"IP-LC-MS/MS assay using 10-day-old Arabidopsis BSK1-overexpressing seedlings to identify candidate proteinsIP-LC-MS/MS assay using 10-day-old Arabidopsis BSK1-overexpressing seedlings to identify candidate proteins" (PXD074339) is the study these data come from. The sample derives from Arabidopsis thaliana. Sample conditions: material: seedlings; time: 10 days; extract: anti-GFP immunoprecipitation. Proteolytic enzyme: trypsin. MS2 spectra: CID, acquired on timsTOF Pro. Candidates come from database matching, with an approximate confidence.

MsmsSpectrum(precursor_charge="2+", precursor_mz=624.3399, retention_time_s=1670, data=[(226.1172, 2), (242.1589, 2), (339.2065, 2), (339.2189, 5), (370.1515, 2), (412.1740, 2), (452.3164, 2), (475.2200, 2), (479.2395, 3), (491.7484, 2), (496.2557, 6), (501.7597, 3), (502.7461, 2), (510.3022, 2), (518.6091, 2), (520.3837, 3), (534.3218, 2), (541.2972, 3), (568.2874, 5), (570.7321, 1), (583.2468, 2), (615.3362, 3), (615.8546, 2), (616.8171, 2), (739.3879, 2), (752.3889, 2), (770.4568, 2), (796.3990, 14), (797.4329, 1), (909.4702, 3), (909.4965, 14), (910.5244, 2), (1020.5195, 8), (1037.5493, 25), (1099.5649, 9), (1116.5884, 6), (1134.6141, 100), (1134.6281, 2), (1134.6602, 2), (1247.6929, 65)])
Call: IPQIGDKFSSR
Chance of being right: 0.99
Mass error: -1.4 ppm
Matched intensity: 74%
Bond coverage: 6 of 10
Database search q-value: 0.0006
Precursor neutral mass: 1246.665 Da
Order not fixed by the main ion series: D6-K7, F8-R11
Fragment matches: 339.2065 b3, 496.2557 y4, 615.3362 parent-H2O^2, 739.3879 y6, 796.3990 y7, 909.4702 y8, 1020.5195 y9-NH3, 1037.5493 y9, 1116.5884 y10-H2O, 1134.6141 y10, 1247.6929 parent